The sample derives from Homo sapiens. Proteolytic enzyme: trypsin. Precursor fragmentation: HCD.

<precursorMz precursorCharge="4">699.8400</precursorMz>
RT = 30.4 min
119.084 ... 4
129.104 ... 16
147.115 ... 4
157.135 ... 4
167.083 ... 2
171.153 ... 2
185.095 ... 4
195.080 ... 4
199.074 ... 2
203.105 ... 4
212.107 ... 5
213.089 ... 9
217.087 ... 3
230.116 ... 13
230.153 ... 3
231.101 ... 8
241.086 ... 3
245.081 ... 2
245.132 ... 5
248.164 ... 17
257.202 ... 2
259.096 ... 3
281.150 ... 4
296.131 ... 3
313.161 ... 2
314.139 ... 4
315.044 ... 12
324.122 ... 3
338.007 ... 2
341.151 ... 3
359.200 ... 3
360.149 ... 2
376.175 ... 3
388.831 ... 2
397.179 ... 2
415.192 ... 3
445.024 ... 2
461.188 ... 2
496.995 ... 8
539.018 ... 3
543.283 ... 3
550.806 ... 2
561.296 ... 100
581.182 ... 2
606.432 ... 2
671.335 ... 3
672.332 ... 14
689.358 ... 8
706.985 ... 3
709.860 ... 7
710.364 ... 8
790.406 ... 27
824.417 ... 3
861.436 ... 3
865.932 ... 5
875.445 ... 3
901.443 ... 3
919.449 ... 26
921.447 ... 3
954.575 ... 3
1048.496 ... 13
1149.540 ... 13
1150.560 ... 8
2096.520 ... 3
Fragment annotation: y1 147.12, y2 248.16, y5 561.30, y5(2+) 281.15, y6 689.36, y7 790.41, y8 919.45, y9 1048.50, y10 1149.54, b2 257.20, b2(2+) 129.10, b12(2+) 709.86, b14(2+) 824.42, y2-H2O 230.15, y3-H2O 359.20, y5-H2O 543.28, y6-NH3 672.33, y8-H2O 901.44, b9-NH3(2+) 550.81, b15-H2O(2+) 865.93, int(PS-H2O) 167.08, int(PS) 185.10, int(DT-H2O) 199.07, int(TE-CO) 203.11, int(TQ-H2O) 212.11, int(TE-H2O) 213.09, int(DT) 217.09, int(TQ) 230.12, int(TE) 231.10, int(EE-H2O) 241.09, int(DE) 245.08, int(PF) 245.13, int(EE) 259.10, int(PSE-H2O) 296.13, int(PSE) 314.14, int(PFM) 376.18, b12(2+) M+1 710.36
Proposed peptide: KKKPFMLDEEGDTQTEETQPSETK
Est. probability: 0.90
PTMs: none
Chemical formula: C118H190N30O46S
Precursor mass error: +4.9 ppm
Share of listed intensity explained: 79%
Taxon: Homo sapiens
Precursor neutral mass: 2795.331 Da
Order taken from the database: K3-D12, T13-Q14, P20-E22